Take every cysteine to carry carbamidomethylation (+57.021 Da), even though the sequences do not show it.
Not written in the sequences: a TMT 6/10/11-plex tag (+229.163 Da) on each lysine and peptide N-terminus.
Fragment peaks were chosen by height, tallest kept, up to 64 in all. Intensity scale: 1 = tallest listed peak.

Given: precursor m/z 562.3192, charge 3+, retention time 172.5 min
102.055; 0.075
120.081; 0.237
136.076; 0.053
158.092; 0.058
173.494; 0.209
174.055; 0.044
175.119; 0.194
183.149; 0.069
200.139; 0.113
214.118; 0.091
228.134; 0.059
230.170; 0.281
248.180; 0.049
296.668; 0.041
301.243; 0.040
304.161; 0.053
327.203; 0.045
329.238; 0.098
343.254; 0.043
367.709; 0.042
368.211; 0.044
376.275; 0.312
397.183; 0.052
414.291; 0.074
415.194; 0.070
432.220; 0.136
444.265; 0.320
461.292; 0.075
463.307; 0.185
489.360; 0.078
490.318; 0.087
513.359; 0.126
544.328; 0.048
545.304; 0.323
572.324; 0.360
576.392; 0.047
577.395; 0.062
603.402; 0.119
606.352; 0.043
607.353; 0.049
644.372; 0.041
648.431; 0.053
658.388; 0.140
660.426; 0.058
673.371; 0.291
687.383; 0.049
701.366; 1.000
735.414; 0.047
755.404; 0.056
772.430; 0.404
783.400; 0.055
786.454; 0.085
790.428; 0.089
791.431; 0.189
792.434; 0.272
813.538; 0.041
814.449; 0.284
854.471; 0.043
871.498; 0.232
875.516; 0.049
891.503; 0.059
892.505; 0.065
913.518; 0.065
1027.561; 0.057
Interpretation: VDQEIVNIIQER
Confidence: 99%
Also possible: nothing close
Modified residues: only the fixed ones
Formula: C70[13C]4H126N19[15N]O24
Theoretical neutral mass: 1683.9358 Da
Precursor mass error: -0.0 ppm
Fragment matches:
175.119 → y_1+
304.161 → y_2+
432.220 → y_3+
545.304 → y_4+
658.388 → y_5+
772.430 → y_6+
871.498 → y_7+
329.238 → b_1+
444.265 → b_2+
572.324 → b_3+
701.366 → b_4+
814.449 → b_5+
913.518 → b_6+
1027.561 → b_7+
158.092 → y_1-NH3+
415.194 → y_3-NH3+
755.404 → y_6-NH3+
854.471 → y_7-NH3+
301.243 → a_1+
544.328 → a_3+
673.371 → a_4+
786.454 → a_5+
200.139 → internal NI-CO
214.118 → internal VN
228.134 → internal NI
327.203 → internal IVN
102.055 → E immonium
230.170 → intact tag

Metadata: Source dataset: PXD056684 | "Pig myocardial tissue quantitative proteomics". The material is from Sus scrofa domesticus. Experimental condition: strain: Large White; material: myocardial tissue. Digestion was done with trypsin. MS2 spectra: HCD, acquired on Orbitrap Fusion.